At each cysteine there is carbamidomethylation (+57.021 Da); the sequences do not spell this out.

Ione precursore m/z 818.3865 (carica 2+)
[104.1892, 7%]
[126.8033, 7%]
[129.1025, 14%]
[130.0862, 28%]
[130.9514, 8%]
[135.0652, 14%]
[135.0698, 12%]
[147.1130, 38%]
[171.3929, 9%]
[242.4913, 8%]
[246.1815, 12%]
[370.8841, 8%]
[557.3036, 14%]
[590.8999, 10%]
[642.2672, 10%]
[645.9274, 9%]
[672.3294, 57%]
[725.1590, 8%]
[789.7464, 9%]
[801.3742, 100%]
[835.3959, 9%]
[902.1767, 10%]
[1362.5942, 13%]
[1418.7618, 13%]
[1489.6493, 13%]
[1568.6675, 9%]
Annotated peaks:
* 147.11 = y1 +K
* 246.18 = y2 +V
* 835.40 = y8
* 557.30 = b5
* 672.33 = b6 +D
* 801.37 = b7 +E
* 1489.65 = b14
* 129.10 = y1-H2O
* 130.09 = y1-NH3
Peptide call: RALSEDEPCSSSAVK - 0.90
Error: +0.9 ppm | Matched intensity: 64% | Bonds covered: 5 of 14 | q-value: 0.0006 | Organism: Mus musculus | Precursor neutral mass: 1634.758 Da

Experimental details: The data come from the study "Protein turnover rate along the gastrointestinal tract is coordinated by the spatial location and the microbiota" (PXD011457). Derived from Mus musculus. Sample details: fraction: SAX fraction pH 11. Enzymatic digestion was performed using trypsin. Fragmentation was done with HCD.